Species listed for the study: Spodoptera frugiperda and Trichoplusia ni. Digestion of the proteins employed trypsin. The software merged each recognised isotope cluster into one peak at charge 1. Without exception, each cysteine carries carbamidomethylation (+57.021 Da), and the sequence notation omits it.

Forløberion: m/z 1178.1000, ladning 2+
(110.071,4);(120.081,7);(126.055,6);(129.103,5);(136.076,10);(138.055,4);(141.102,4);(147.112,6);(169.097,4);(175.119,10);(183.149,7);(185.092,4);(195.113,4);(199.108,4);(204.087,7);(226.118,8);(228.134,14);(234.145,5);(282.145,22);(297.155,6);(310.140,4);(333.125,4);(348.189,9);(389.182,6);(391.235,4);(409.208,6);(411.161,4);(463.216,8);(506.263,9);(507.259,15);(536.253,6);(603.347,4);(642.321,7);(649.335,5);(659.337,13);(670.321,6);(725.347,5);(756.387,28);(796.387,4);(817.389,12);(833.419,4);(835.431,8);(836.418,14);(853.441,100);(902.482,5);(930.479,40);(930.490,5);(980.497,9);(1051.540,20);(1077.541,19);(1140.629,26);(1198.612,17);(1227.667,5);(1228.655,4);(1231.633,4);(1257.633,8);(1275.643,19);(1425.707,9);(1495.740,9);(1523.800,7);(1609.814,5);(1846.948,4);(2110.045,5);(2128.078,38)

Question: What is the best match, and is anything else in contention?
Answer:
1. INPPSPQYFIFPTPPPVDNSK: 99%

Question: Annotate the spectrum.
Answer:
147.11  y1
234.15  y2
348.19  y3
463.22  y4
659.34  y6
756.39  y7
853.44  y8
1051.54  y10
1198.61  y11
1846.95  y16
2128.08  y19
228.13  b2
129.10  y1-H2O
835.43  y8-H2O
836.42  y8-NH3
2110.05  y19-H2O
185.09  internal PS
195.11  internal PP
199.11  internal PT
226.12  internal PQ
282.15  internal PPS
389.18  internal PQY
391.24  internal PPPV
409.21  internal PPVD
506.26  internal PPPVD
507.26  internal PPSPQ
536.25  internal PQYF
649.34  internal PQYFI
670.32  internal PPSPQY
120.08  immonium F
136.08  immonium Y

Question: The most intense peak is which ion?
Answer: m/z 853.441 is due to y8, that is, the last 8 residues (PPPVDNSK), charge 1+.

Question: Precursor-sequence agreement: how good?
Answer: Calculated m/z: 1178.1046; error: -3.9 ppm.